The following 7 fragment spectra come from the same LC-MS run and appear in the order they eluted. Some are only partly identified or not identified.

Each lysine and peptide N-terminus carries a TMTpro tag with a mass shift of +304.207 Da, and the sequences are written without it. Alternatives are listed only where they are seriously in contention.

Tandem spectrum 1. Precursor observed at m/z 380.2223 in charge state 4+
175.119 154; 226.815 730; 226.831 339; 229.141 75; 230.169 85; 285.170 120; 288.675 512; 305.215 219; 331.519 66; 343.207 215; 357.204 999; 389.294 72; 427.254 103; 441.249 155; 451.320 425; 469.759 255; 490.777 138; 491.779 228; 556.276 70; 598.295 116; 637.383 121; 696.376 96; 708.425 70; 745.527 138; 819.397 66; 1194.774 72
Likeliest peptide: RDHPAGEK (prob. 98%)
Labelled peaks: 451.320 y1 +K, 637.383 y3 +GE, 708.425 y4 +A, 288.675 b2(2+) +RD, 357.204 b3(2+) +H, 441.249 b5(2+) +PA, 469.759 b6(2+) +G, 696.376 b3-17, 305.215 intact tag

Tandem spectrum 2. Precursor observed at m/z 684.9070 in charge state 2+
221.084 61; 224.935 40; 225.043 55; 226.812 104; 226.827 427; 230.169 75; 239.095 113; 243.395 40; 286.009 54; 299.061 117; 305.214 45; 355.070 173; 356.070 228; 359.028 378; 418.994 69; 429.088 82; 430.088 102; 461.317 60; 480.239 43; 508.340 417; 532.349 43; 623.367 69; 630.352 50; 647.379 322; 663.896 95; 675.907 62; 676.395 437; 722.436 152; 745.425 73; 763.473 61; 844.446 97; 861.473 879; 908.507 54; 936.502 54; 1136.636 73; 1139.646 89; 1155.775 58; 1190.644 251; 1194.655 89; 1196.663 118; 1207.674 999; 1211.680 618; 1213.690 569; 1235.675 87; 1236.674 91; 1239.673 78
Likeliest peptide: RADVDGK (prob. 75%) or something else (prob. 25%)
Labelled peaks: 508.340 y2 +GK, 623.367 y3 +D, 722.436 y4 +V, 908.507 y6 +AD, 461.317 b1 +R, 532.349 b2 +A, 647.379 b3 +D, 861.473 b5 +VD, 630.352 b3-17, 844.446 b5-17, 675.907 parent-18(2+), 676.395 parent-17(2+), 305.214 intact tag

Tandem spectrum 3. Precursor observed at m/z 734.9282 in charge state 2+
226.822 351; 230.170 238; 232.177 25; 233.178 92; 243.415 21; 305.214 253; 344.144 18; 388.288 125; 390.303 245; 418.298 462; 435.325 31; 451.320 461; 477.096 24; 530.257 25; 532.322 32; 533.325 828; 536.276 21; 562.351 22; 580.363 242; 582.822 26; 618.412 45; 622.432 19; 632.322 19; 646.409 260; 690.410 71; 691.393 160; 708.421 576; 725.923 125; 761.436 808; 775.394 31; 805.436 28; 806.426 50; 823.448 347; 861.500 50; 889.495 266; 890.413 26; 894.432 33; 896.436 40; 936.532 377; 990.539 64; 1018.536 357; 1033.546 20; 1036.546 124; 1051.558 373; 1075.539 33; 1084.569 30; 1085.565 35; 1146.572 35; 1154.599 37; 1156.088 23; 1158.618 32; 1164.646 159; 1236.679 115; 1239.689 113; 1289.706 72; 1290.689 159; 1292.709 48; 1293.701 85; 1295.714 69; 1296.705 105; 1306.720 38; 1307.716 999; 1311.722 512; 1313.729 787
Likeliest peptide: IDIDQEK (prob. 95%)
Labelled peaks: 451.320 y1 +K, 580.363 y2 +E, 708.421 y3 +Q, 823.448 y4 +D, 936.532 y5 +I, 1051.558 y6 +D, 418.298 b1 +I, 533.325 b2 +D, 646.409 b3 +I, 761.436 b4 +D, 889.495 b5 +Q, 1018.536 b6 +E, 562.351 y2-18, 690.410 y3-18, 691.393 y3-17, 805.436 y4-18, 806.426 y4-17, 1033.546 y6-18, 390.303 a1, 618.412 a3, 861.500 a5, 990.539 a6, 725.923 parent-18(2+), 344.144 internal-DID, 305.214 intact tag

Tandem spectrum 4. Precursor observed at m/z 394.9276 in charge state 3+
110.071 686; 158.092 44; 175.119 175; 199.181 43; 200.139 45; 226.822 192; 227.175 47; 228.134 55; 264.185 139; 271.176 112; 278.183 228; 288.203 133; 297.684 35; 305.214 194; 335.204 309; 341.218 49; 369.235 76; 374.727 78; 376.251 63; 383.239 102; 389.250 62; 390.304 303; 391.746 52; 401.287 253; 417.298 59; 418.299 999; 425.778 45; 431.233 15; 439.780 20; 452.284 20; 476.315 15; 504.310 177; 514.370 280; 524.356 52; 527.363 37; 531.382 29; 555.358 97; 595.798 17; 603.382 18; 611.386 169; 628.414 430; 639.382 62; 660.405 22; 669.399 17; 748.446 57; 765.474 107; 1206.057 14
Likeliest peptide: LHNLLLR (prob. 90%)
Labelled peaks: 175.119 y1 +R, 288.203 y2 +L, 401.287 y3 +L, 514.370 y4 +L, 628.414 y5 +N, 765.474 y6 +H, 383.239 y6(2+), 418.299 b1 +L, 555.358 b2 +H, 278.183 b2(2+), 669.399 b3 +N, 335.204 b3(2+), 391.746 b4(2+) +L, 158.092 y1-17, 271.176 y2-17, 611.386 y5-17, 748.446 y6-17, 374.727 y6-17(2+), 390.304 a1, 527.363 a2, 389.250 parent-17(3+), 199.181 internal-LL-28, 200.139 internal-NL-28, 227.175 internal-LL, 228.134 internal-NL, 341.218 internal-NLL, 110.071 immonium H, 305.214 intact tag

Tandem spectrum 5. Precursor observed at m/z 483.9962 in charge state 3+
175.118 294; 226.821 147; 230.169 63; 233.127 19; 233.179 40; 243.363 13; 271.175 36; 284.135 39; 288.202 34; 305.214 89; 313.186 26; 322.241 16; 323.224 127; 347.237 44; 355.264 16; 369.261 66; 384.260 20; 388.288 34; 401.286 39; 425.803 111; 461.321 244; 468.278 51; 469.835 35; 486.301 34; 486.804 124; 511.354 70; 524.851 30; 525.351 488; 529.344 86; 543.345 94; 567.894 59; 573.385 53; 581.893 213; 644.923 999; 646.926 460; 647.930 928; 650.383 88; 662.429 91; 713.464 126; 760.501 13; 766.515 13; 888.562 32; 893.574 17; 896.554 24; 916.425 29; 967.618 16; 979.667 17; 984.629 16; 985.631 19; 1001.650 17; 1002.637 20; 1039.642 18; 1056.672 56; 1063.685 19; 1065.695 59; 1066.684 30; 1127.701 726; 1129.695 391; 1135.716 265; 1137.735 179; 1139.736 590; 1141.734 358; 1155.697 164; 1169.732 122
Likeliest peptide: KLAQLLR (prob. 95%)
Labelled peaks: 175.118 y1 +R, 288.202 y2 +L, 401.286 y3 +L, 529.344 y4 +Q, 713.464 y6 +LA, 369.261 b1(2+) +K, 425.803 b2(2+) +L, 461.321 b3(2+) +A, 525.351 b4(2+) +Q, 581.893 b5(2+) +L, 271.175 y2-17, 384.260 y3-17, 573.385 b5-17(2+), 313.186 internal-LAQ, 305.214 intact tag

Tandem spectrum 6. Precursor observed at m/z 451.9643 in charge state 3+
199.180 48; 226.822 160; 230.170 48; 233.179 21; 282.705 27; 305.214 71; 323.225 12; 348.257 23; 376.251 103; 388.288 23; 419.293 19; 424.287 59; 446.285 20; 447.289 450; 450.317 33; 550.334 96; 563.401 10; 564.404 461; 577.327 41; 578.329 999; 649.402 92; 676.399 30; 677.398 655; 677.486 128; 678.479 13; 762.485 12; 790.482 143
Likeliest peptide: AAMVLLK (prob. 85%) or something else (prob. 15%)
Labelled peaks: 564.404 y2 +LK, 282.705 y2(2+), 677.486 y3 +L, 376.251 b1 +A, 447.289 b2 +A, 578.329 b3 +M, 677.398 b4 +V, 790.482 b5 +L, 348.257 a1, 419.293 a2, 550.334 a3, 649.402 a4, 762.485 a5, 446.285 parent-17(3+), 305.214 intact tag

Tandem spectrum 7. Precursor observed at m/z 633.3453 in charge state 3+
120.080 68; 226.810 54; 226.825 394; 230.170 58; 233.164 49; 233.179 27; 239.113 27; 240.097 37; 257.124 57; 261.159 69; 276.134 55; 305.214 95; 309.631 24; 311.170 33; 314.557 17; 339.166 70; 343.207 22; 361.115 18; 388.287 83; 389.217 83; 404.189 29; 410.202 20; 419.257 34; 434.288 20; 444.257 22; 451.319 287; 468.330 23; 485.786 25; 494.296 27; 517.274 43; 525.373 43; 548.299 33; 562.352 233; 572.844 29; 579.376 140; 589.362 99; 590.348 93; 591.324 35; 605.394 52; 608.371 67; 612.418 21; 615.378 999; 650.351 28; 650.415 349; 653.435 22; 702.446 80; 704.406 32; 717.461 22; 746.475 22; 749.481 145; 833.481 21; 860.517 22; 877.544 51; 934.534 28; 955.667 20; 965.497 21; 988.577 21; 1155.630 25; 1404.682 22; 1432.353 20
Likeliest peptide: NIGLMTMELFTPAR (prob. 90%)
Labelled peaks: 343.207 y3 +PAR, 444.257 y4 +T, 591.324 y5 +F, 704.406 y6 +L, 419.257 b1 +N, 589.362 b3 +IG, 702.446 b4 +L, 833.481 b5 +M, 934.534 b6 +T, 120.080 immonium F, 305.214 intact tag

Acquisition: Digestion enzyme: trypsin. The instrument used was Orbitrap Fusion Lumos.